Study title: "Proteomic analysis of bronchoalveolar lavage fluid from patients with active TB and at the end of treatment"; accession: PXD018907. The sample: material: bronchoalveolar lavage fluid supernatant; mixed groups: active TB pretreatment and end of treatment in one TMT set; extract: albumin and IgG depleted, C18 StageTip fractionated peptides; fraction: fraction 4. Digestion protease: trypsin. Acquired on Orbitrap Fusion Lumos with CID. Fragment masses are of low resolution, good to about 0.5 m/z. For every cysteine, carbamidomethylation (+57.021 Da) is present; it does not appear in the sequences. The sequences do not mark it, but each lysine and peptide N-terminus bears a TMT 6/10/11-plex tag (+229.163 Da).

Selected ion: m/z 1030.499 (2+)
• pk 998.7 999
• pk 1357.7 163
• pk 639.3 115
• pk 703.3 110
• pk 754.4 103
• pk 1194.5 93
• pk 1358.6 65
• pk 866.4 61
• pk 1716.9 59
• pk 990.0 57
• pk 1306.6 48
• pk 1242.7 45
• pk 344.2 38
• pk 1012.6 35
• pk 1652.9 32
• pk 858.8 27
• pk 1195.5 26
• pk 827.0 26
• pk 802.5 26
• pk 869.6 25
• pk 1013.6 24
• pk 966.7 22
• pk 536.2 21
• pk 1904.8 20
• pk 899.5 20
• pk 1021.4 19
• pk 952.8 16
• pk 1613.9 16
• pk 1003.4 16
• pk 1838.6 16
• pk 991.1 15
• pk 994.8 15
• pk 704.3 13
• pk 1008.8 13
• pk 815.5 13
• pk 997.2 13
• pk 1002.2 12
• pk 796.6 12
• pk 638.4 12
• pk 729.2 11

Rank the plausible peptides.
NPM[Oxidation]DYPVEDAFCK
P(correct): 95%
Also possible: NP[Oxidation]MDYPVEDAFCK (5%)

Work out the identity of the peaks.
344.2 is b1 | 536.2 is y2 | 703.3 is b4 | 704.3 is b4+i | 754.4 is y4 | 858.8 is y12^2 | 866.4 is b5 | 869.6 is y5 | 998.7 is y6 | 1194.5 is y8 | 1195.5 is y8+i | 1306.6 is b9 | 1357.7 is y9 | 1358.6 is y9+i | 1716.9 is y12

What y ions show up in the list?
y2, y4, y5, y6, y8, y9 and y12.

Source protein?
Retinoic acid-induced protein 3 (GPRC5A, Q8NFJ5), residues 273 to 285.

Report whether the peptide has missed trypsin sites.
None present.

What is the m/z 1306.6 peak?
What appears at m/z 1306.6 is b9, namely the first 9 residues (NPMDYPVED), charge 1+.